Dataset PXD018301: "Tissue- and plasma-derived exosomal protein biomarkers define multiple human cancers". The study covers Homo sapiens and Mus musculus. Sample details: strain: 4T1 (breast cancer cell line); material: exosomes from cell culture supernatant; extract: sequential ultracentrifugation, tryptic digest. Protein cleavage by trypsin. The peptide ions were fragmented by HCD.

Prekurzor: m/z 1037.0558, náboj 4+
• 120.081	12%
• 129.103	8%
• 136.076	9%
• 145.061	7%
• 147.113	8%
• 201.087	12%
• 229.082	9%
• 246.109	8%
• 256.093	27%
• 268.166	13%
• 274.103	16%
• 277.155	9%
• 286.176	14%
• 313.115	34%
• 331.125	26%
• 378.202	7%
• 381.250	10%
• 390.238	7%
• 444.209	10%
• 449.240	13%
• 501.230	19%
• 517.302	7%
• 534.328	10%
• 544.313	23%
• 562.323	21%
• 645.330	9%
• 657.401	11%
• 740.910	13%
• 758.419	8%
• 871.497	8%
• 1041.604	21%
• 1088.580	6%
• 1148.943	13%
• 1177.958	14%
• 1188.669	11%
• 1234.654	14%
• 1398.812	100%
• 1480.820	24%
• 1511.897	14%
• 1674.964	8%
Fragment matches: y1 +K (147.11), y13 (1480.82), y13++ (740.91), y30+++ (1148.94), y31+++ +S (1177.96), y33+++ +GL (1234.65), b2 +[Carbamidomethyl]-DT (274.10), b3 +G (331.13), b4 +L (444.21), b5 +G (501.23), y1-H2O (129.10), y5-NH3 (562.32), b2-H2O (256.09), b3-H2O (313.12), a1 (145.06), a2 (246.11), internal-EA (201.09), imm(F) (120.08), imm(Y) (136.08)
Best match: [Carbamidomethyl]-DTGLGLSPTASLRVFQPFFVELTMPYSVIRGEAFTLK, probability 35% / something else, probability 65%
Measured neutral mass: 4144.194 Da